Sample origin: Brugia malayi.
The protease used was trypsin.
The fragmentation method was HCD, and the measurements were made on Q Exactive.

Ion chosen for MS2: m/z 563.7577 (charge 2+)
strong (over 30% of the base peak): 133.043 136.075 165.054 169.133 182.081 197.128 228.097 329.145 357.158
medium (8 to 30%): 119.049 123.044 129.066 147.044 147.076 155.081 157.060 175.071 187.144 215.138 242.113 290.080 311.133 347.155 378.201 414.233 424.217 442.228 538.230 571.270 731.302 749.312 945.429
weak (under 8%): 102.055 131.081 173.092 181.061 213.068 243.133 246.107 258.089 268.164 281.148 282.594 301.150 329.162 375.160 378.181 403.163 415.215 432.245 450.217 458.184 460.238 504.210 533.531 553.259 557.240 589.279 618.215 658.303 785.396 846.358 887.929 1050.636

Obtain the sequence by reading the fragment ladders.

Precursor m/z 563.7577, charge 2+, neutral mass 1125.501 Da.

Reading from the C-terminal end, the y series starts at water plus a proton (19.018):
y1 182.081: +163.063 = Y
y2 281.148: +99.067 = V
y3 378.201: +97.053 = P
y4 538.230: +160.029 = C(+57.02)
MH+ exceeds the last y ion by 588.28, corresponding to a stretch of undetermined residues

The b ladder begins at 1.007 (a proton) and is read from the N-terminus:
b2 175.071: +174.064 = maybe S + S
b3 246.107: +71.036 = A
b4 347.155: +101.048 = T
b5 460.238: +113.083 = L/I
b6 589.279: +129.041 = E
b7 749.312: +160.033 = C(+57.02)
b8 846.358: +97.046 = P
b9 945.429: +99.071 = V
Step from the final b ion to the whole peptide (MH+ - H2O): 163.07 = Y

Reading, N- to C-terminus: <174.064>ATLEC(cam)PVY (unresolved stretches are given as masses). Each L may be isoleucine.

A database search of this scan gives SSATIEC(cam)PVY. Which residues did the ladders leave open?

The gap of 174.064 is SS, calculated 174.064.
Calculated mass 1125.501 Da; observed 1125.501 Da.

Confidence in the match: 0.99
Assigned peaks: 169.133 int PV-CO, 182.081 y_1, 136.075 Imm-Y, 329.145 b_4-H2O, 197.128 int PV, 357.158 int C(cam)PV, 133.043 Imm-C(cam), 228.097 b_3-H2O, 175.071 b_2, 157.060 b_2-H2O, 378.201 y_3, 442.228 b_5-H2O, 538.230 y_4, 215.138 int TI, 147.076 a_2, 187.144 int TI-CO, 347.155 b_4, 749.312 b_7, 571.270 b_6-H2O, 290.080 int EC(cam), 945.429 b_9, 731.302 b_7-H2O, 155.081 int AT-H2O, 102.055 Imm-E, 243.133 int IE, 432.245 a_5, 460.238 b_5, 403.163 int IEC(cam), 246.107 b_3, 415.215 int ATIE, 258.089 int C(cam)P, 589.279 b_6, 173.092 int AT, 846.358 b_8, 504.210 int TIEC(cam), 281.148 y_2